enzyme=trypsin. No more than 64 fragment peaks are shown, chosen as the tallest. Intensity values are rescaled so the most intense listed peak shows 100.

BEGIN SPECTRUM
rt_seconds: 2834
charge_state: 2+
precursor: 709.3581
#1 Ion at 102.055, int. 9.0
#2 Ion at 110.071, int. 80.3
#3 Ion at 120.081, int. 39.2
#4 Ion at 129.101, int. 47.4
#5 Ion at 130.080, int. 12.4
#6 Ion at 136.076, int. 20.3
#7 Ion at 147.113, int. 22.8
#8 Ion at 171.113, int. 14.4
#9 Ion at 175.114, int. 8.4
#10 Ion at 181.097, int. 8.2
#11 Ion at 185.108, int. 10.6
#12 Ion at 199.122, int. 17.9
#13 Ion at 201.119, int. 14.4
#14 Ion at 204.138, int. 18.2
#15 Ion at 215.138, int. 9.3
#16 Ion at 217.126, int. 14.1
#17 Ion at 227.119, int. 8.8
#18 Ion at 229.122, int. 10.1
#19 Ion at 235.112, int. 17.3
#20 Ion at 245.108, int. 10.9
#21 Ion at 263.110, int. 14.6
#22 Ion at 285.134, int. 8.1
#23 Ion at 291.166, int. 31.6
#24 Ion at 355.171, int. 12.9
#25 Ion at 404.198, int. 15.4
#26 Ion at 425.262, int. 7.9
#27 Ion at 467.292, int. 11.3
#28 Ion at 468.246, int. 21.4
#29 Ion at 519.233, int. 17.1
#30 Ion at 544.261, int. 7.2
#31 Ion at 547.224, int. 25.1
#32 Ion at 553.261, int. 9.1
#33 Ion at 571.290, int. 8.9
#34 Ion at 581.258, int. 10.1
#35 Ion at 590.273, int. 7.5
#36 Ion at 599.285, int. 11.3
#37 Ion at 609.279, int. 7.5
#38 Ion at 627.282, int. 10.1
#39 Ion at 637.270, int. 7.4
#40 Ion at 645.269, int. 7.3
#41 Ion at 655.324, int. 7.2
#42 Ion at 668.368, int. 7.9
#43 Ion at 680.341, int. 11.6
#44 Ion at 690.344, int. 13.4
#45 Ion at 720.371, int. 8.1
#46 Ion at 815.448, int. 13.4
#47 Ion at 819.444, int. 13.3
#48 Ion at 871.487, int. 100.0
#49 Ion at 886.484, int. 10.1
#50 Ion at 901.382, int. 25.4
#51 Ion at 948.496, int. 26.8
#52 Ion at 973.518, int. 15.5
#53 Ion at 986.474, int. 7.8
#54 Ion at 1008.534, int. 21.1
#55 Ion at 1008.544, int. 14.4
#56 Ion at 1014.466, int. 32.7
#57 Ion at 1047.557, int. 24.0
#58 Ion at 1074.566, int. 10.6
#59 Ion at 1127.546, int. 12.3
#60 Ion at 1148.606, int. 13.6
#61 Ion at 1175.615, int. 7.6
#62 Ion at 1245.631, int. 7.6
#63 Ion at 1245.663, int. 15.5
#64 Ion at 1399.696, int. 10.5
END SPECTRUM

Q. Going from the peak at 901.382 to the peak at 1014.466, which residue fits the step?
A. The distance between the peaks is 113.084, which fits the residue mass of leucine or isoleucine (L/I), 113.084.

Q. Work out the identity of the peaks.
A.
  102.06 Imm-E
  110.07 Imm-H
  120.08 Imm-F
  129.10 y1-H2O
  147.11 y1
  285.13 internal FH
  291.17 y3
  468.25 internal PEQL
  519.23 a4
  547.22 b4
  599.29 b10-NH3^2
  871.49 y8
  901.38 b7
  986.47 a8
  1008.54 y9
  1014.47 b8
  1127.55 b9

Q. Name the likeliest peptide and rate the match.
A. DFFHPEQLISGK
Reliability: 0.99